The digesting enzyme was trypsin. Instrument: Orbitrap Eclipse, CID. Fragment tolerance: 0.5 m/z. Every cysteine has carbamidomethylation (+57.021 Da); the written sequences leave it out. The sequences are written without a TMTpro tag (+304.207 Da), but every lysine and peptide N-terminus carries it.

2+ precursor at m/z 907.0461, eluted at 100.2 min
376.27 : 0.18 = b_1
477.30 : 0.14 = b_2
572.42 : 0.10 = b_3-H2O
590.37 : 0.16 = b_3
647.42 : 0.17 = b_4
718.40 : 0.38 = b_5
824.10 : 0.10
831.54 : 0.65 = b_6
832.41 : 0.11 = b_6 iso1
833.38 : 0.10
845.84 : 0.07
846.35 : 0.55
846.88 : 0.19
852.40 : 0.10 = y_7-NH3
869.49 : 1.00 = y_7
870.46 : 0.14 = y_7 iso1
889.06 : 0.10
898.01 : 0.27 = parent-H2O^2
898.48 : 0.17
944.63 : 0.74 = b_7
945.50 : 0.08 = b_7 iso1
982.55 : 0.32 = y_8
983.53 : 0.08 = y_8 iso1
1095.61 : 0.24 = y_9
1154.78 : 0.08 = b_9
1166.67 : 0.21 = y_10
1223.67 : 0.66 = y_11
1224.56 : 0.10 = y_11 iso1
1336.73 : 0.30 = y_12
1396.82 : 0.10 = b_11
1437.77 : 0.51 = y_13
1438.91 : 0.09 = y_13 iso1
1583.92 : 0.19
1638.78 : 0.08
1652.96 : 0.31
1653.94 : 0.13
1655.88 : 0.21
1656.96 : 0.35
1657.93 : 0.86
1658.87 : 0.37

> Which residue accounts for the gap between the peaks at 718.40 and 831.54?
Observed 113.14, residue mass 113.08, matched to leucine or isoleucine (L/I).

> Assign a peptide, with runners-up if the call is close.
ATLGALLPLLEQNR
Estimated probability: 0.99
Runners-up: n/a

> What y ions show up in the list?
y7, y8, y9, y10, y11, y12 and y13.

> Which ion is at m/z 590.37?
The ion observed at m/z 590.37 is b_3. It represents the first 3 residues (ATL), charge 1+.

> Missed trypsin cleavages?
No missed cleavages.